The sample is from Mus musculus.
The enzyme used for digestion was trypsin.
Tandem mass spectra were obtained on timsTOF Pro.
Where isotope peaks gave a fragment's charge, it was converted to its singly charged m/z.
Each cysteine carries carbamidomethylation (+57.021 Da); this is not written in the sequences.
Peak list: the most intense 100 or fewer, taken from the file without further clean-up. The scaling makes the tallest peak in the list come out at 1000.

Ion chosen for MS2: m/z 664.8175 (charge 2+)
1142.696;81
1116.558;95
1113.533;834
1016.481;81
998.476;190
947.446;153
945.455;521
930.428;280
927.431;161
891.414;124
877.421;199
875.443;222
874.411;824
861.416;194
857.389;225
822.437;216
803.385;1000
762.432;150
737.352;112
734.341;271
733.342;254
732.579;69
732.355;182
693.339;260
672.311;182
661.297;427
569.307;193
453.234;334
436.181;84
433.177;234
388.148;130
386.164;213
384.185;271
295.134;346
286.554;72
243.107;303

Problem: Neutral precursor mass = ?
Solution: 1327.620 Da, where the mass equals 2 times (m/z − 1.00728).

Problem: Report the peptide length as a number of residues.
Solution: 14 residues.

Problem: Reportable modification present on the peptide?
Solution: Modifications to report: none.

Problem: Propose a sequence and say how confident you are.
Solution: {"GSAPAAAAAAYDRH": "99%"}

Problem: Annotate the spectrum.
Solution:
- 295.13: b(4)-18
- 384.19: b(5)
- 661.30: y(5)
- 732.36: y(6)
- 803.39: y(7)
- 857.39: y(8)-17
- 874.41: y(8)
- 927.43: y(9)-18
- 945.46: y(9)
- 998.48: y(10)-18
- 1016.48: y(10)
- 1113.53: y(11)